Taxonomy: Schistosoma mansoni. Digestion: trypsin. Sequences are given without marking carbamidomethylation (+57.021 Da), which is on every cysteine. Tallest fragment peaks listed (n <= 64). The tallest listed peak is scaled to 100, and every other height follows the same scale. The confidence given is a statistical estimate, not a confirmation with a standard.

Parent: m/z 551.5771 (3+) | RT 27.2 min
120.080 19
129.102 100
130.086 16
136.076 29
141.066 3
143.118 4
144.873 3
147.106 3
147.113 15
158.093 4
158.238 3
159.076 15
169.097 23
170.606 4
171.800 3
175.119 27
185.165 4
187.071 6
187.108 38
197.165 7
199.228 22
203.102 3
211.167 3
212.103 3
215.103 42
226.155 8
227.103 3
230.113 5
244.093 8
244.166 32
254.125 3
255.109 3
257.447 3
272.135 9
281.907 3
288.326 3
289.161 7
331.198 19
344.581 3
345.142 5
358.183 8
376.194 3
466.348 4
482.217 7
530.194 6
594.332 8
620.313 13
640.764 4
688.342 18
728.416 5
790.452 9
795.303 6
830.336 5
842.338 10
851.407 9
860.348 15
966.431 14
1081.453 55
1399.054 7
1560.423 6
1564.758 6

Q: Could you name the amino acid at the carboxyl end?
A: K = lysine.

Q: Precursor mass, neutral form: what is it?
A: In daltons, 1651.709, from (m/z − 1.00728) × 3.

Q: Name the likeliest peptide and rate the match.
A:
1. VDAGTQDDYHGYSPK: firm

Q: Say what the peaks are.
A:
| m/z | ion |
|---|---|
| 129.10 | y1-H2O |
| 1081.45 | y9 |
| 215.10 | b2 |
| 187.11 | a2 |
| 244.17 | y2 |
| 136.08 | immonium Y |
| 331.20 | y3 |
| 688.34 | y6 |
| 130.09 | y1-NH3 |
| 147.11 | y1 |
| 966.43 | y8 |
| 851.41 | y7 |
| 244.09 | int(DAG) |
| 226.16 | y2-H2O |
| 345.14 | int(TQD) |
| 230.11 | int(AGT) |
| 212.10 | int(AGT-H2O) |

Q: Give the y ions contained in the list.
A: y1, y2, y3, y6, y7, y8 and y9.

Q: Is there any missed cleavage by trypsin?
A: No missed sites.